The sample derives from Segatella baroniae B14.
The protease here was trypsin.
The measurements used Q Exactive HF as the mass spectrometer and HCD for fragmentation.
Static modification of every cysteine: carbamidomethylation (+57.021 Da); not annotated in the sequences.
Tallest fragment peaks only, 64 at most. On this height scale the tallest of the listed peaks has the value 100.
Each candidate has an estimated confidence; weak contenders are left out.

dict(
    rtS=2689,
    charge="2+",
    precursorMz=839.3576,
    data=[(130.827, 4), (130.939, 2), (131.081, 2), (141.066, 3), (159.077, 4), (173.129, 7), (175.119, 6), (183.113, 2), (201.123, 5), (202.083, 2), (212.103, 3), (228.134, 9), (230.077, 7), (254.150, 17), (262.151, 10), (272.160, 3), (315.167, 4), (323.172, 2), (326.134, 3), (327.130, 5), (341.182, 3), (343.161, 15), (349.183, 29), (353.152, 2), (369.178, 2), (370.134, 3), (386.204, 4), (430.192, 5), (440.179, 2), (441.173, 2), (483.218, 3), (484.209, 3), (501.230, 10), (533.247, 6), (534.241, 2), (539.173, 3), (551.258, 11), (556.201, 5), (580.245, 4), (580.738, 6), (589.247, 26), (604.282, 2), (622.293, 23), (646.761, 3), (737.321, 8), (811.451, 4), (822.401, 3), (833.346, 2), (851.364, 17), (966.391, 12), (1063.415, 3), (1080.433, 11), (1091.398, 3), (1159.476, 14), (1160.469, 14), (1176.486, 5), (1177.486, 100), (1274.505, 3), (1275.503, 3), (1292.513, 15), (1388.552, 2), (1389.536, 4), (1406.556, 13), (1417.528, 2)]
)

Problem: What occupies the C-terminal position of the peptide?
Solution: It is arginine (R).

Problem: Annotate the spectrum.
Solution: 175.119 -> y1 +R | 262.151 -> y2 +S | 349.183 -> y3 +S | 551.258 -> y4 +W[Oxidation] | 622.293 -> y5 +A | 737.321 -> y6 +D | 851.364 -> y7 +N | 966.391 -> y8 +D | 1080.433 -> y9 +N | 1177.486 -> y10 +P | 589.247 -> y10++ | 1292.513 -> y11 +D | 646.761 -> y11++ | 1406.556 -> y12 +N | 159.077 -> b2 +AS | 272.160 -> b3 +I | 386.204 -> b4 +N | 501.230 -> b5 +D | 533.247 -> y4-H2O | 604.282 -> y5-H2O | 833.346 -> y7-H2O | 1063.415 -> y9-NH3 | 1159.476 -> y10-H2O | 1160.469 -> y10-NH3 | 580.245 -> y10-H2O++ | 580.738 -> y10-NH3++ | 1274.505 -> y11-H2O | 1388.552 -> y12-H2O | 1389.536 -> y12-NH3 | 141.066 -> b2-H2O | 254.150 -> b3-H2O | 369.178 -> b4-NH3 | 483.218 -> b5-H2O | 131.081 -> a2 | 173.129 -> internal SI-CO | 183.113 -> internal SI-H2O | 201.123 -> internal SI | 202.083 -> internal ND-CO | 212.103 -> internal PN | 228.134 -> internal IN | 230.077 -> internal ND | 315.167 -> internal SIN | 327.130 -> internal NDP | 343.161 -> internal IND | 430.192 -> internal SIND | 441.173 -> internal NDPN | 556.201 -> internal PNDND | 1275.503 -> y11-H2O M+1

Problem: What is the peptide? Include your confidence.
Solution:
#1 ASINDPNDNDAW[Oxidation]SSR | 0.90

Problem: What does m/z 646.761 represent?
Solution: At m/z 646.761: y11++, corresponding to the last 11 residues (DPNDNDAWSSR), charge 2+.